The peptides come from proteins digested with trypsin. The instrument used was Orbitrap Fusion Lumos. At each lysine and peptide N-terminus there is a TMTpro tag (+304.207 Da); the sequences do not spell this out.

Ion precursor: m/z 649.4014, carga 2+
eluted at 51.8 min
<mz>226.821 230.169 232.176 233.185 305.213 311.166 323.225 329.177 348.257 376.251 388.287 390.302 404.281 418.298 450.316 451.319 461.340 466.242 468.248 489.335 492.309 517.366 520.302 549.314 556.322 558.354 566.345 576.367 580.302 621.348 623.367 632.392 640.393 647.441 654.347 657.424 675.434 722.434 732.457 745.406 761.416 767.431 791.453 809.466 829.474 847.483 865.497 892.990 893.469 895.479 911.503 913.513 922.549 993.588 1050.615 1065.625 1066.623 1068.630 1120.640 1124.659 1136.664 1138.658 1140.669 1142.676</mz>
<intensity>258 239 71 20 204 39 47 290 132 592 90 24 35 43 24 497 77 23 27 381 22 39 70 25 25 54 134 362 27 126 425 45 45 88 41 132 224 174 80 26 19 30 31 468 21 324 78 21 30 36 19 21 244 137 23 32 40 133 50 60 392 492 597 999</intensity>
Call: AISVGDK
Confidence in the match: 0.99
Modified residues: only the fixed ones
Molecular formula: C45[13C]14H102N10[15N]4O17
Precursor mass error: -1.2 ppm
Matched intensity: 49%
Bond coverage: 6 of 6
Measured neutral mass: 1296.788 Da
Order not shown by the fragments: none
Peak labels:
y1	451.32
y2	566.35
y3	623.37
y4	722.43
y5	809.47
y6	922.55
b1	376.25
b2	489.34
b3	576.37
b4	675.43
b5	732.46
b6	847.48
y2-NH3	549.31
y5-H2O	791.45
b3-H2O	558.35
b4-H2O	657.42
b6-H2O	829.47
a1	348.26
a2	461.34
a4	647.44
p-H2O²⁺	640.39
intact tag	305.21